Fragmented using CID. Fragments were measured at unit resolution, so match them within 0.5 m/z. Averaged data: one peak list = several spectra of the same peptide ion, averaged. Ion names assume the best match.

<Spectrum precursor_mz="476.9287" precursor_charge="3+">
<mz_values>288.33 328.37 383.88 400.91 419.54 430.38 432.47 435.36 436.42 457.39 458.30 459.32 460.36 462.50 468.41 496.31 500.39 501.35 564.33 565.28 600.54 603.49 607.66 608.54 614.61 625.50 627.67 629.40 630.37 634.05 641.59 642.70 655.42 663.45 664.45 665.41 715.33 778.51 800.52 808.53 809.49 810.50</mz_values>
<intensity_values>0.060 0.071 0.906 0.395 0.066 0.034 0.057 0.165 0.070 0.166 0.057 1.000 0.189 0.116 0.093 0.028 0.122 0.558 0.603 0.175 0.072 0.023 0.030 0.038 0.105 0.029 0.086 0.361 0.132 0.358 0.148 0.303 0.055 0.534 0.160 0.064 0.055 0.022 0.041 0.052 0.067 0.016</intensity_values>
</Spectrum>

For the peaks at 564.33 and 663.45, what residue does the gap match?
Difference 99.12, in line with valine (V) (residue mass 99.07).

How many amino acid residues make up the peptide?
11 residues in total.

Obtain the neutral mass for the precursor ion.
In daltons, 1427.764, from (m/z − 1.00728) × 3.

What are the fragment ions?
y2 +LR (288.33); y3 +F (435.36); y4 +E (564.33); y5 +V (663.45); y6 +H (800.52); y6++ (400.91); b3 +[+144.1021]-QLD (501.35); b5 +GA (629.40); b6++ +H (383.88); y4 isotope (565.28); b5 isotope (630.37); y5 isotope (664.45)

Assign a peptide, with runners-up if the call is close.
[+144.1021]-QLDGAHVEFLR
Estimated confidence: high, 99%

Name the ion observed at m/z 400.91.
m/z 400.91, ion y6++, the last 6 residues (HVEFLR), charge 2+.

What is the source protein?
Phospho-2-dehydro-3-deoxyheptonate aldolase 2, chloroplastic (DHS2, Q00218), residues 318 to 328 (other genes whose proteins hold it: 1).

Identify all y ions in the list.
y2, y3, y4, y5 and y6.

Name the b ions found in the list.
b3, b5 and b6.